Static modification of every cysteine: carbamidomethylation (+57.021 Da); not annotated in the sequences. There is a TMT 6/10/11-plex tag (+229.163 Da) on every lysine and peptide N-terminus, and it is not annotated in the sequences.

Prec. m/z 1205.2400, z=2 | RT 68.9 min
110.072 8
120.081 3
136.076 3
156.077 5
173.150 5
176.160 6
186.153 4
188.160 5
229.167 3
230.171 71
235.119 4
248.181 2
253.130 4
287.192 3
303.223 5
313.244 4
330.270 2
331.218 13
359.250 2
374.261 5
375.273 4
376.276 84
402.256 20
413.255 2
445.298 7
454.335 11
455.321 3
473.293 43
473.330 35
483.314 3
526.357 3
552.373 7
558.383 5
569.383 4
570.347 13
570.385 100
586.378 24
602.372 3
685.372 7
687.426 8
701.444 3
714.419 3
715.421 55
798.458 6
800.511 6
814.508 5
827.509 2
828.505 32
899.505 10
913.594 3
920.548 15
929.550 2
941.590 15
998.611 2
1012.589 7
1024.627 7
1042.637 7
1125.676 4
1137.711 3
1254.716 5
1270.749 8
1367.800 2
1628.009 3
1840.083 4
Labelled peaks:
mz,ion
376.276,y1
473.330,y2
570.385,y3
331.218,b1
402.256,b2
473.293,b3
586.378,b4
715.421,b5
828.505,b6
941.590,b7
1042.637,b8
1270.749,b10
1628.009,b11
814.508,b11^2+
1840.083,b13
920.548,b13^2+
359.250,y1-NH3
455.321,y2-H2O
552.373,y3-H2O
1024.627,b8-H2O
1137.711,b9-H2O
303.223,a1
374.261,a2
445.298,a3
558.383,a4
687.426,a5
800.511,a6
913.594,a7
570.347,DKP internal
685.372,DKPD internal
230.171,intact tag
Proposed peptides:
1. TAAIEIITLDKPDPPK (confidence 0.99)
PTMs: only the fixed ones; Molecular formula: C102[13C]12H192N21[15N]3O31; Monoisotopic mass: 2408.4499 Da; Mass error: +6.5 ppm; Backbone bonds with an ion: 13 of 15; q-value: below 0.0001; Observed mass: 2408.465 Da; Stretches of unproven order: L9-D10, P12-D13

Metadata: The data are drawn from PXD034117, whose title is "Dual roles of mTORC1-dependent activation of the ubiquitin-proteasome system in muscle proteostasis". Sample from Mus musculus. Recorded for this sample: material: skeletal muscle. Digestion protease: trypsin. The experiment used Q Exactive HF as its mass spectrometer.